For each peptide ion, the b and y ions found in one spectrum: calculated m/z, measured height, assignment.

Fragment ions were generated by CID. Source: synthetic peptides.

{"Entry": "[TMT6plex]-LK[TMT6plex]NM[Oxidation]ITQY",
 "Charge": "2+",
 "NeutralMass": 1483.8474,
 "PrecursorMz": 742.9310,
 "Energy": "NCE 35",
 "mz": [652.394, 588.365, 537.841, 481.299, 524.271, 1074.675, 1175.722, 700.512, 1142.608, 343.254, 814.555, 411.187, 961.591, 310.140, 571.807, 671.307, 785.350],
 "I": [100, 44, 30, 16, 13, 12, 11, 9, 6, 5, 5, 4, 3, 2, 2, 2, 1],
 "ion": ["b7(2+)", "b6(2+)", "b5(2+)", "b4(2+)", "y4", "b5", "b6", "b2", "y7", "b1", "b3", "y3", "b4", "y2", "y7(2+)", "y5", "y6"]}

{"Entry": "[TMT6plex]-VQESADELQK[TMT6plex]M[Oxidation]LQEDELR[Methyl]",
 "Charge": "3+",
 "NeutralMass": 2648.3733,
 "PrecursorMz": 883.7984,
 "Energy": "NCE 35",
 "mz": [1174.588, 859.436, 1110.067, 431.261, 988.478, 831.458, 793.943, 302.219, 1101.562, 895.980, 586.340, 546.288, 1032.528, 916.473, 924.003, 867.461, 1052.553, 1097.049, 1229.621, 1161.078, 1231.130, 329.239, 673.372, 710.887, 774.916, 803.389, 457.297, 744.409, 675.331, 1063.509, 1586.879],
 "I": [100, 81, 64, 44, 39, 36, 35, 31, 26, 24, 21, 20, 19, 16, 16, 15, 14, 13, 13, 12, 11, 9, 9, 9, 9, 9, 8, 8, 7, 6, 2],
 "ion": ["b16(2+)", "b6", "b15(2+)", "y3", "b7", "y11(2+)", "b10(2+)", "y2", "b8", "y12(2+)", "b3", "y4", "y15(2+)", "y7", "b12(2+)", "b11(2+)", "b14(2+)", "y16(2+)", "b9", "y17(2+)", "b17(2+)", "b1", "b4", "y9(2+)", "y10(2+)", "y6", "b2", "b5", "y5", "y8", "b10"]}

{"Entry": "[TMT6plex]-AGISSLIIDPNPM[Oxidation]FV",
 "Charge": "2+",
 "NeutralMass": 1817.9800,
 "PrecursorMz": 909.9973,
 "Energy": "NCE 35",
 "mz": [984.629, 835.365, 1099.656, 720.339, 1310.752, 871.545, 509.243, 948.450, 758.461, 1061.534, 471.313, 623.286, 645.377, 558.345, 1174.618, 1348.682],
 "I": [100, 83, 40, 27, 27, 21, 17, 15, 14, 10, 2, 2, 2, 1, 1, 1],
 "ion": ["b8", "y7", "b9", "y6", "b11", "b7", "y4", "y8", "b6", "y9", "b3", "y5", "b5", "b4", "y10", "y12"]}

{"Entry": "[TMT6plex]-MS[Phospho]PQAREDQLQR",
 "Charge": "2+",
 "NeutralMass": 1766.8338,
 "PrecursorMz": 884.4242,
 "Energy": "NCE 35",
 "mz": [544.320, 1224.528, 1240.639, 620.823, 659.347, 528.209, 788.390, 1109.501, 824.357, 361.211, 753.320, 1593.729, 1015.528, 797.368, 572.297, 944.491, 704.322, 980.459, 416.262, 625.262, 1407.638, 508.268, 676.797, 733.339, 1143.587, 1352.587, 1465.671, 303.178, 555.254],
 "I": [100, 64, 55, 27, 20, 15, 14, 13, 11, 10, 10, 10, 9, 8, 7, 7, 6, 5, 4, 3, 3, 2, 2, 2, 2, 2, 2, 1, 1],
 "ion": ["y4", "b8", "y10", "y10(2+)", "y5", "b2", "y6", "b7", "b5", "b1", "b4", "b11", "y8", "b11(2+)", "y9(2+)", "y7", "y11(2+)", "b6", "y3", "b3", "y11", "y8(2+)", "b9(2+)", "b10(2+)", "y9", "b9", "b10", "y2", "b7(2+)"]}

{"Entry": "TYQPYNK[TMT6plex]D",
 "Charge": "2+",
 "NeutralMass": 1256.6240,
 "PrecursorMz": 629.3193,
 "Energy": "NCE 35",
 "mz": [865.462, 562.801, 497.264, 578.795, 605.346, 393.177, 491.303, 265.118, 433.234, 768.409, 490.230, 993.520, 384.708, 767.336, 653.293],
 "I": [100, 55, 27, 22, 16, 13, 10, 7, 7, 7, 5, 4, 3, 3, 2],
 "ion": ["y5", "b7(2+)", "y6(2+)", "y7(2+)", "y3", "b3", "y2", "b2", "y5(2+)", "y4", "b4", "y6", "y4(2+)", "b6", "b5"]}

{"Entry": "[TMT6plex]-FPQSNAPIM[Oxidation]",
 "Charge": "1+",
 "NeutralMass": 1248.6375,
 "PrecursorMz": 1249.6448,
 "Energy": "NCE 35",
 "mz": [874.462, 1084.599, 803.425, 873.413, 602.350, 689.382, 971.515, 377.239, 376.190, 447.227, 648.302],
 "I": [100, 51, 39, 37, 7, 7, 5, 4, 2, 1, 1],
 "ion": ["b6", "b8", "b5", "y8", "b3", "b4", "b7", "b1", "y3", "y4", "y6"]}

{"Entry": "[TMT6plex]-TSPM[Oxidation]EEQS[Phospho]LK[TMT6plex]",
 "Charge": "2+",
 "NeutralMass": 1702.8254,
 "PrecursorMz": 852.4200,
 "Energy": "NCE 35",
 "mz": [489.360, 376.276, 791.381, 418.250, 687.315, 920.423, 1286.590, 1189.537, 331.218, 656.358, 1048.482, 662.338, 784.417, 595.272, 643.799, 1373.622, 457.233, 1042.502, 515.303, 521.755, 913.459, 1328.564, 1215.480],
 "I": [100, 79, 48, 45, 30, 29, 26, 22, 19, 17, 17, 11, 10, 9, 9, 9, 6, 6, 5, 5, 5, 4, 3],
 "ion": ["y2", "y1", "b5", "b2", "y9(2+)", "b6", "y8", "y7", "b1", "y3", "b7", "b4", "y4", "y7(2+)", "y8(2+)", "y9", "y5(2+)", "y6", "b3", "y6(2+)", "y5", "b9", "b8"]}